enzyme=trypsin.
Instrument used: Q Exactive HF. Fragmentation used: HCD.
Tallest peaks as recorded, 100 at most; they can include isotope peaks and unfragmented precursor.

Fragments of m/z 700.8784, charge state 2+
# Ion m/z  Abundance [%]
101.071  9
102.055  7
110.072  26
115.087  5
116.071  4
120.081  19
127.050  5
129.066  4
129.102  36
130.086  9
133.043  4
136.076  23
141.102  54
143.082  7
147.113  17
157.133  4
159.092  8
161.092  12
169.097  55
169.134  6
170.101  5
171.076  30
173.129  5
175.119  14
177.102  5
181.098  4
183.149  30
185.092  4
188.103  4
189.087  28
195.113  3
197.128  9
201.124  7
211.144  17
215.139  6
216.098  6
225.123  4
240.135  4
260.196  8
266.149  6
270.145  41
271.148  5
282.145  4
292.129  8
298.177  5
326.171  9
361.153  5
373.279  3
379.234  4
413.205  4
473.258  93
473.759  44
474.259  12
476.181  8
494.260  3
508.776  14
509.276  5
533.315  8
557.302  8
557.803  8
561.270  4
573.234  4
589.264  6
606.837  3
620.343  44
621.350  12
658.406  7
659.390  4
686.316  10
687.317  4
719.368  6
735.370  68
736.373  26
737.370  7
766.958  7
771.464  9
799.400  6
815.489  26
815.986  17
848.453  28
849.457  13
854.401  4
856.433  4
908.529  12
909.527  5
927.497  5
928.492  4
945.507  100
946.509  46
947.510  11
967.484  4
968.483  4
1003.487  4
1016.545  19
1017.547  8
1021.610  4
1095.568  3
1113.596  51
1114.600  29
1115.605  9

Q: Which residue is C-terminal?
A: Lysine, K.

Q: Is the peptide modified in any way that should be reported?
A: Modified: yes (deamidation on N8 and carbamidomethylation on C10).

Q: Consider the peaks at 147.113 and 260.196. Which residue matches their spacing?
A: The residue matching the gap of 113.083 is leucine or isoleucine (L/I), residue mass 113.084.

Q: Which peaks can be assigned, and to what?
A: 147.11 [y1]; 260.20 [y2]; 373.28 [y3]; 533.32 [y4]; 620.34 [y5]; 735.37 [y6]; 848.45 [y7]; 945.51 [y8]; 473.26 [y8++]; 1016.55 [y9]; 508.78 [y9++]; 1113.60 [y10]; 557.30 [y10++]; 606.84 [y11++]; 189.09 [b2]; 129.10 [y1-H2O]; 130.09 [y1-NH3]; 927.50 [y8-H2O]; 171.08 [b2-H2O]; 270.15 [b3-H2O]; 161.09 [a2]; 141.10 [int PA-CO]; 169.10 [int PA]; 169.13 [int VP-CO]; 183.15 [int PL-CO]; 197.13 [int VP]; 211.14 [int PL]; 266.15 [int PAP]; 326.17 [int PLN[Deamidated]]; 361.15 [int SC[Carbamidomethyl]L]; 379.23 [int PAPL]; 413.21 [int PLN[Deamidated]S]; 476.18 [int LN[Deamidated]SC[Carbamidomethyl]]; 494.26 [int PAPLN[Deamidated]]; 573.23 [int PLN[Deamidated]SC[Carbamidomethyl]]; 686.32 [int PLN[Deamidated]SC[Carbamidomethyl]L]; 133.04 [imm(C(cam))]; 170.10 [int PA isotope]; 271.15 [b3-H2O isotope]; 473.76 [y8++ isotope]; 474.26 [y8++ 2nd isotope]; 509.28 [y9++ isotope]; 557.80 [y10++ isotope]; 621.35 [y5 isotope]; 687.32 [int PLN[Deamidated]SC[Carbamidomethyl]L isotope]; 736.37 [y6 isotope]; 737.37 [y6 2nd isotope]; 849.46 [y7 isotope]; 928.49 [y8-H2O isotope]; 946.51 [y8 isotope]; 947.51 [y8 2nd isotope]; 1017.55 [y9 isotope]; 1114.60 [y10 isotope]; 1115.61 [y10 2nd isotope]

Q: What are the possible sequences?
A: TSVPAPLN[Deamidated]SC[Carbamidomethyl]LLK
Reliability: 99%

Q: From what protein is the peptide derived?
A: General transcription factor 3C polypeptide 4 (GTF3C4, Q9UKN8), residues 107 to 119.

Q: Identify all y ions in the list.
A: y1, y2, y3, y4, y5, y6, y7, y8, y9, y10 and y11.